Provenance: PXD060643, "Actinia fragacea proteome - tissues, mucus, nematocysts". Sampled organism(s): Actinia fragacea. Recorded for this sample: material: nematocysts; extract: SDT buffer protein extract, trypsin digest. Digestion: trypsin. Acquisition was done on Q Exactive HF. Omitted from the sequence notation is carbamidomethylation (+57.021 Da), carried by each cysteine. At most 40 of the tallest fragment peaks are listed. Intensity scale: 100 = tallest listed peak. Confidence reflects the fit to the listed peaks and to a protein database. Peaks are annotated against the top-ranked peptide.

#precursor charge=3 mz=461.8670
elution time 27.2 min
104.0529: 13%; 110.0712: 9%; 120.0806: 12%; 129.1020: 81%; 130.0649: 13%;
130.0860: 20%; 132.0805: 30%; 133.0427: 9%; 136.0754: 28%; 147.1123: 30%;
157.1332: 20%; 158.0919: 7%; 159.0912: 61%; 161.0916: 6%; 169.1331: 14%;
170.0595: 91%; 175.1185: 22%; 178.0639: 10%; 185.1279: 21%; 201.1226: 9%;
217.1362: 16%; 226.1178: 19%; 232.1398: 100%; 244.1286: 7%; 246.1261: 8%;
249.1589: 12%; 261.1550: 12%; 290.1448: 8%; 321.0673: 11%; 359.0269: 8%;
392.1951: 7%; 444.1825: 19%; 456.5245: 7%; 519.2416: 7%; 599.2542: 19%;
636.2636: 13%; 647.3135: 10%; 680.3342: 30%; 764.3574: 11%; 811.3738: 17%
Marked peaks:
y1: 147.11
y2: 261.16
y3: 392.20
y5: 636.26
y6: 764.36
y8^2: 519.24
y9^2: 599.25
y1-H2O: 129.10
y1-NH3: 130.09
y2-NH3: 244.13
immonium M: 104.05
immonium C(cam): 133.04
immonium W: 159.09
What it could be:
1. WCCIKDEMNK [almost certain]
Mods: only the fixed ones | Molecular formula: C57H90N16O18S3 | Monoisotopic mass: 1382.5781 Da | Matched intensity: 34% | Bonds covered: 7 of 9 | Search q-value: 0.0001 | Protein: Melanotransferrin-like (LOC116303713, A0A6P8IS45) | Residues: 26-35